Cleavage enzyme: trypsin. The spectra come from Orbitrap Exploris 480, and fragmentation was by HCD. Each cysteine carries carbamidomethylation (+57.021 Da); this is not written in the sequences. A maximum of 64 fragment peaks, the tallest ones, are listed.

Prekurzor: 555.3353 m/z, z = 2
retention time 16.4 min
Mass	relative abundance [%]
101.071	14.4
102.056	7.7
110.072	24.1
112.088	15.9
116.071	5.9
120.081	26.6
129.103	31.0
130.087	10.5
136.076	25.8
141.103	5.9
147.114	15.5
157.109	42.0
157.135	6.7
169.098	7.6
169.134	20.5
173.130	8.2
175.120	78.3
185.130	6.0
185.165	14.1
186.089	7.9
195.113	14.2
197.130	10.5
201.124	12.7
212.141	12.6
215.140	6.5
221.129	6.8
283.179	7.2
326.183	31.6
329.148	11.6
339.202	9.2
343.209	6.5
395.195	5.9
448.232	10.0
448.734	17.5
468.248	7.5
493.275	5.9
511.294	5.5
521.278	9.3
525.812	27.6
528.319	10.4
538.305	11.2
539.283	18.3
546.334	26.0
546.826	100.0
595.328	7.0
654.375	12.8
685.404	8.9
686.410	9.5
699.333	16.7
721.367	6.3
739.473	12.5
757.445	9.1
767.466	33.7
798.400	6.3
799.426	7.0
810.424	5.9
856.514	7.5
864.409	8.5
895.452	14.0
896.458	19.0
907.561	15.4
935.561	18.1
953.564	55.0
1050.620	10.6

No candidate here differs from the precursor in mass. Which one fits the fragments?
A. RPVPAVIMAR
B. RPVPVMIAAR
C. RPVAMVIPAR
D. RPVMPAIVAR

(C)

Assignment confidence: 0.99
Fragment annotation: 546.83 is precursor-NH3++ | 175.12 is y1+ | 953.56 is y9+ | 157.11 is y1-H2O+ | 767.47 is b7+ | 326.18 is y3-NH3+ | 546.33 is precursor-H2O++ | 935.56 is b9+ | 112.09 is imm. R-NH3 | 907.56 is a9+ | 654.38 is b6+ | 739.47 is a7+ | 686.41 is y6+ | 757.45 is y7+ | 856.51 is y8+ | 343.21 is y3+